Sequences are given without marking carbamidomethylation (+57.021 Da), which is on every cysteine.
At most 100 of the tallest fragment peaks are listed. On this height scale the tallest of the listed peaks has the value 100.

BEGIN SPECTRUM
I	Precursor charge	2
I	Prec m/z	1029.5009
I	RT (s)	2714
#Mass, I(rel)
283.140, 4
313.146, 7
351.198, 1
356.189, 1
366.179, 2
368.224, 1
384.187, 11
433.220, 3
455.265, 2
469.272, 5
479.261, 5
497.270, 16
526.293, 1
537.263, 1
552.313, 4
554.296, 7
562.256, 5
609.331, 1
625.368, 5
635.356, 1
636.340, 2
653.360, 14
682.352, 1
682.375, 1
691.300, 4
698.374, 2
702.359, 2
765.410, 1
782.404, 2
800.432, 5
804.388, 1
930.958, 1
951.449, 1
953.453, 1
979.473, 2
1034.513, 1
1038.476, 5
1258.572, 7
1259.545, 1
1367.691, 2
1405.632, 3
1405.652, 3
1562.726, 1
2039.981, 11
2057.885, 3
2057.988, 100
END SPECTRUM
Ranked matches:
  TPNALGVFGYSFLEENGSR (confidence 99%)
PTMs: none; Backbone bonds with an ion: 12 of 18; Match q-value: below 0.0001; Source protein: Phosphate-binding protein (CCNA_01583, A0A0H3C9T4); Protein's organism: Caulobacter vibrioides; Stretches of unproven order: T1-N3, G9-Y10, N16-R19
Ions assigned: {"y_4": 433.220, "y_5": 562.256, "y_6": 691.300, "y_7": 804.388, "y_8": 951.449, "y_9": 1038.476, "y_11": 1258.572, "y_12": 1405.632, "b_3": 313.146, "b_4": 384.187, "b_5": 497.270, "b_6": 554.296, "b_7": 653.360, "b_8": 800.432, "b_13": 1367.691, "b_4-H2O": 366.179, "b_5-H2O": 479.261, "b_6-NH3": 537.263, "b_7-H2O": 635.356, "b_7-NH3": 636.340, "b_8-H2O": 782.404, "a_5": 469.272, "a_6": 526.293, "a_7": 625.368, "precursor": 2057.988, "int PNA": 283.140, "int PNALGV": 552.313}

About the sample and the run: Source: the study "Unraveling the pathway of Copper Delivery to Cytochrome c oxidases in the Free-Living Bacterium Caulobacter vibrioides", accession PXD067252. Taxon: Caulobacter vibrioides NA1000. The sample: strain: NA1000; material: whole cells. Cleavage enzyme: trypsin. What were the spectra measured on? timsTOF Pro.